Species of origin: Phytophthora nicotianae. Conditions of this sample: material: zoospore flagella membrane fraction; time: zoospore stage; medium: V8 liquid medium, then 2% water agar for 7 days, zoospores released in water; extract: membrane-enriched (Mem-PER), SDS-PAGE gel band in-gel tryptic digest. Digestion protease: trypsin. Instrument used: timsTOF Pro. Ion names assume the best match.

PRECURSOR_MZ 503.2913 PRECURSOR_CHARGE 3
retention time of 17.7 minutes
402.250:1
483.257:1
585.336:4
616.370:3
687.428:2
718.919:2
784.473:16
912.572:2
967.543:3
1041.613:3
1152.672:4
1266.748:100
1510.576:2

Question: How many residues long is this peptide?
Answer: The peptide is 14 residues long.

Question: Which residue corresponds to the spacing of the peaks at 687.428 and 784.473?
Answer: For a gap of 97.045, the match is proline (P), with residue mass 97.053.

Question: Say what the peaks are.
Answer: [(402.250, "y3 +INR"), (616.370, "y5 +LT"), (687.428, "y6 +A"), (784.473, "y7 +P"), (912.572, "y8 +K"), (1041.613, "y9 +E"), (585.336, "y10^2 +Q"), (1266.748, "y11 +P"), (718.919, "y13^2 +GI"), (483.257, "int(PQEK)")]

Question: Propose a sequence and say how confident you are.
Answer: AGIPQEKPALTINR (prob. 99%)

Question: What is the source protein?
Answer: 3-ketoacyl-CoA thiolase (L914_17168, W2I602), residues 76 to 89; number of other genes with the same peptide: 1.

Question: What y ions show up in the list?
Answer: y3, y5, y6, y7, y8, y9, y10, y11 and y13.

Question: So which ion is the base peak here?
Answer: m/z 1266.748 = y11; the last 11 residues (PQEKPALTINR), charge 1+.

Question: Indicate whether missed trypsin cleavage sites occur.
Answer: There are none.